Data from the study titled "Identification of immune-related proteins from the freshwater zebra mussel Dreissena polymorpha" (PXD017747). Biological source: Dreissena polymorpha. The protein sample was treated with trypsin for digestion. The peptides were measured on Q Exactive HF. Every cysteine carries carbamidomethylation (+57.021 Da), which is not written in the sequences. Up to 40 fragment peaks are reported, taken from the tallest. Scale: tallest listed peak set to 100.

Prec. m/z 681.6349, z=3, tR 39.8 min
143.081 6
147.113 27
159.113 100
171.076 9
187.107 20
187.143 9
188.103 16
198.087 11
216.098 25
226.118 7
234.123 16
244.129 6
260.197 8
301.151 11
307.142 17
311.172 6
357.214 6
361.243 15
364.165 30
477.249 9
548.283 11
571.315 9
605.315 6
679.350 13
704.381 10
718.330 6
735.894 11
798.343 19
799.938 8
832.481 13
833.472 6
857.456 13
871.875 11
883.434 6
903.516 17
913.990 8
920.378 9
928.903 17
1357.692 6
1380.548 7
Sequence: SVNFCEEDRQTEALGCK (secure, 99%)
PTMs: only the fixed ones
Chemical formula: C82H131N25O32S2
Share of listed intensity explained: 51%
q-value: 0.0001
Residues the ladder does not order: S1-V2, E6-E12
Labelled peaks:
m/z 159.113: a2
m/z 364.165: y3
m/z 147.113: y1
m/z 187.107: b2
m/z 798.343: y13^2+
m/z 307.142: y2
m/z 928.903: y15^2+
m/z 548.283: y5
m/z 871.875: y14^2+
m/z 301.151: b3
m/z 920.378: y15-NH3^2+
m/z 477.249: y4
m/z 718.330: y12^2+
Another precursor seems to contribute: NTLDKISETHAKVEDTLK (3+, m/z 681.36): b2 216.098, y2 260.197, y3 361.243, y5 605.315, y6 704.381, y7 832.481, y8 903.516, y12 1357.692